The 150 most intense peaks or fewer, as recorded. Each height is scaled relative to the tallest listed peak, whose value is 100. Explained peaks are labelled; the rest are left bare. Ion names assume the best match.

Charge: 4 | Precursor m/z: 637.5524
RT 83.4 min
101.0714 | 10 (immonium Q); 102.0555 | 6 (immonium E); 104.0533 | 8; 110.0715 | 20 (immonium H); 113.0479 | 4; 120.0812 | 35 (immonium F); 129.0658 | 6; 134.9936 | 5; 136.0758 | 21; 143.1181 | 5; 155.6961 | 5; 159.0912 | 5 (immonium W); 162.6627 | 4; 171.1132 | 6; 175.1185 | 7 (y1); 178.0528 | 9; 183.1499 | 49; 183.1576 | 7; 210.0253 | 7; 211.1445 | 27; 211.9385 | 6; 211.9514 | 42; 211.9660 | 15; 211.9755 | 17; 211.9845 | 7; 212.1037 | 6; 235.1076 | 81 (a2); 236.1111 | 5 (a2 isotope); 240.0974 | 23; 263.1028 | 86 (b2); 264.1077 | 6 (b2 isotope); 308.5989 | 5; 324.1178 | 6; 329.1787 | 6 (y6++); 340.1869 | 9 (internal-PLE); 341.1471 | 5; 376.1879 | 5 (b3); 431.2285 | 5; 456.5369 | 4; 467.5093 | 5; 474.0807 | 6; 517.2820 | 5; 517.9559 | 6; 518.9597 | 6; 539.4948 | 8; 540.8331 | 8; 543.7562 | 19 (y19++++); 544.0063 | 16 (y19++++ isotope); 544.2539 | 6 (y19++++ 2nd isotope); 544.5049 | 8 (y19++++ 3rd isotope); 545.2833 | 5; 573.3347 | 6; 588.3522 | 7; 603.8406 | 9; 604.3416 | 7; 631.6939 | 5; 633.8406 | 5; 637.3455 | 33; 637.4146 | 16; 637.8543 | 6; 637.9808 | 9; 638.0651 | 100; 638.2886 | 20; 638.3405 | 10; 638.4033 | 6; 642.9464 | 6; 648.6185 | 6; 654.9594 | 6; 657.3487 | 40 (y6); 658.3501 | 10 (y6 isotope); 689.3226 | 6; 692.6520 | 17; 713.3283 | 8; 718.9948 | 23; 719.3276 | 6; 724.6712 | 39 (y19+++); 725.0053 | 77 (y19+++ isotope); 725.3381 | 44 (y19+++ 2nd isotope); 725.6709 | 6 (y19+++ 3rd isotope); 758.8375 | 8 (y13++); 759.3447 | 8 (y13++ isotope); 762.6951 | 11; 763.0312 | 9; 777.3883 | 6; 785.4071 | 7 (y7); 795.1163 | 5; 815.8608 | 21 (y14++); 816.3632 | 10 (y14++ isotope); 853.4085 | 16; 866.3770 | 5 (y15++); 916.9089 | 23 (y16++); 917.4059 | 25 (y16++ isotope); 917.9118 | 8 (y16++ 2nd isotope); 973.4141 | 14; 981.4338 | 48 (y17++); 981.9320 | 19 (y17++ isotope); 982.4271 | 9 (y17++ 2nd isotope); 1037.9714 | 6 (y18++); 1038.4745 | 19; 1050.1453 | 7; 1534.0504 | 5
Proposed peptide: DFLPLETTNN[+0.9840]NNNHHQPGAWAR
Match probability: 25%
Also possible: DFLPLETTNNNNN[+0.9840]HHQPGAWAR [25%]; DFLPLETTNNN[+0.9840]NNHHQPGAWAR [20%]; DFLPLETTNNNN[+0.9840]NHHQPGAWAR [20%]
The peaks do not settle the modification site.
Organism: Homo sapiens | Observed mass: 2546.180 Da

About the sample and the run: The specimen is from Homo sapiens. Recorded for this sample: strain: U2OS; material: cells; method: Q Exactive HF. The sample was digested using trypsin. Precursors were fragmented using HCD.